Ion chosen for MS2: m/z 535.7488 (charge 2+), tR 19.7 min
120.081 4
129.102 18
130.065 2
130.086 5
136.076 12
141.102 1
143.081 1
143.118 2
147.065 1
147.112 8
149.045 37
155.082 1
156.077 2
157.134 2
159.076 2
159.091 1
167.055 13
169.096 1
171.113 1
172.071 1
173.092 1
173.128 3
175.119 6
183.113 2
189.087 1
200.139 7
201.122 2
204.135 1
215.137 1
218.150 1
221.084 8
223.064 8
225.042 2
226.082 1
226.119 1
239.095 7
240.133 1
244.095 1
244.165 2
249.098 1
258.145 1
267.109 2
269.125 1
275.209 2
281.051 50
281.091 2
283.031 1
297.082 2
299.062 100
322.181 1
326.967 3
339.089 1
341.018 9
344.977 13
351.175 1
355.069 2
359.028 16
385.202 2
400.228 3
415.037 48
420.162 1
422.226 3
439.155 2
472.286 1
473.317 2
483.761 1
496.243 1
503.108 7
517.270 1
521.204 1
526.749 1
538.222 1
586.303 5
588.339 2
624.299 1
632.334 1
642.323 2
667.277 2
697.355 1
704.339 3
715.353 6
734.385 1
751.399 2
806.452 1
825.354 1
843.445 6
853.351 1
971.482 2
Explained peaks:
mz,ion
147.112,y1 +K
218.150,y2 +A
632.334,y5 +VEW
385.202,y6++ +H
439.155,b4
538.222,b5 +V
667.277,b6 +E
853.351,b7 +W
129.102,y1-H2O
130.086,y1-NH3
200.139,y2-H2O
201.122,y2-NH3
159.076,a2
825.354,a7
526.749,p-H2O++
159.091,imm. W
Candidate: DADHVEWAK, highly likely
Mods: none; Monoisotopic mass: 1069.4829 Da; Error: +0.2 ppm; Intensity explained: 11%; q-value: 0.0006; Observed mass: 1069.483 Da

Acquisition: Sample: Arabidopsis thaliana. The study examines how Rubisco large subunit (RbcL) in Arabidopsis is processed at its N-terminus by chloroplast aminopeptidases (MetAP1C, AMPP2) and the acetyltransferase GNAT7. It asks how disrupting this pathway affects Rubisco assembly, stimulation and stability. This dataset is a quantitative proteome analysis related to AMPP2. Proteolytic enzyme: trypsin. How were the spectra acquired? On Orbitrap Exploris 480, using HCD.